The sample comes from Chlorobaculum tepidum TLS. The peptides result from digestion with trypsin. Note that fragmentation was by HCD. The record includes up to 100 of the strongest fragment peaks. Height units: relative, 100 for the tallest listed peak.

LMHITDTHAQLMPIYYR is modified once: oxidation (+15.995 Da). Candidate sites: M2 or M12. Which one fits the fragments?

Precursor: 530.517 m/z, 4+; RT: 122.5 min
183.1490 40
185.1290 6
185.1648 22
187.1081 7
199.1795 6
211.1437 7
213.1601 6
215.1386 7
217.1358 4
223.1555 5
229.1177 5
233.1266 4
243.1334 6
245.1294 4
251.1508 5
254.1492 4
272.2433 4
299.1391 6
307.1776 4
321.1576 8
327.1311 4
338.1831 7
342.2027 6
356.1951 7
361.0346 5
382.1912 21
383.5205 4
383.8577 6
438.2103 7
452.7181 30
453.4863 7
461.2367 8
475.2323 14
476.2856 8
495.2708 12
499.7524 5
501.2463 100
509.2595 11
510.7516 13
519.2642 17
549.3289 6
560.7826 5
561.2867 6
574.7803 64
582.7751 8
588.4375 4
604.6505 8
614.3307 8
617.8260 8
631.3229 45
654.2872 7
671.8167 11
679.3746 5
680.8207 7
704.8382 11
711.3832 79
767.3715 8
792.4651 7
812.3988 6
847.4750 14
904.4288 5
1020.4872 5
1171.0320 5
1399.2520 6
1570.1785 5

LMHITDTHAQLM[Oxidation]PIYYR, with M12 as the site. Ion(s) b3 at 382.1912, b10²⁺ at 574.7803 and b11²⁺ at 631.3229: match for M12, no match for M2.

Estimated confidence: near certain
Peak annotations: 183.15 is int PI-CO; 211.14 is int PI; 215.14 is int IT; 217.14 is a2; 223.16 is int HI-CO; 245.13 is b2; 251.15 is int HI; 321.16 is y2-NH3; 338.18 is y2; 356.20 is y5²⁺; 382.19 is b3; 383.52 is b10³⁺; 438.21 is int THAQ; 475.23 is b8²⁺; 495.27 is b4; 501.25 is y3; 510.75 is b9²⁺; 574.78 is b10²⁺; 614.33 is y4; 631.32 is b11²⁺; 704.84 is b12²⁺; 711.38 is y5; 812.40 is b7; 1020.49 is b9